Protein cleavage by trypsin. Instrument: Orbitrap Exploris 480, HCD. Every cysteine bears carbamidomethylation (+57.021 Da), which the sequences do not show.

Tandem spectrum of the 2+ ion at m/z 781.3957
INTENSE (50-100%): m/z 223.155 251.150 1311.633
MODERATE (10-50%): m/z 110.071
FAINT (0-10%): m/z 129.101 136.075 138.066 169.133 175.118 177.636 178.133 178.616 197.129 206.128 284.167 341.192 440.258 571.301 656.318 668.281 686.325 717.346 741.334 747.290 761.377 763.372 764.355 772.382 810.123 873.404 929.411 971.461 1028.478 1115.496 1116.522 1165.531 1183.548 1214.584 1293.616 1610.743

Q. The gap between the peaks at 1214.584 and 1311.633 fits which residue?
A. The spacing comes out at 97.049. That corresponds to proline (P), residue mass 97.053.

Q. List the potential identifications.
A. HIPVSVNEDMVGHK
Certainty: 99%
Next best: none

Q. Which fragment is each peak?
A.
110.071 → imm. H
129.101 → y1-H2O+
169.133 → PV-CO internal
197.129 → PV internal
223.155 → a2+
251.150 → b2+
284.167 → y2+
341.192 → y3+
440.258 → y4+
571.301 → y5+
656.318 → y12++
686.325 → y6+
772.382 → prec-H2O++
929.411 → y8+
1028.478 → y9+
1214.584 → y11+
1293.616 → y12-H2O+
1311.633 → y12+

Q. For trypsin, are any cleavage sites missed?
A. None.

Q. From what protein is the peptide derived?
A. Small ribosomal subunit protein uS19 (rpsS, Q1MID7, Rhizobium johnstonii), residues 57 to 70; number of other genes with the same peptide: 1.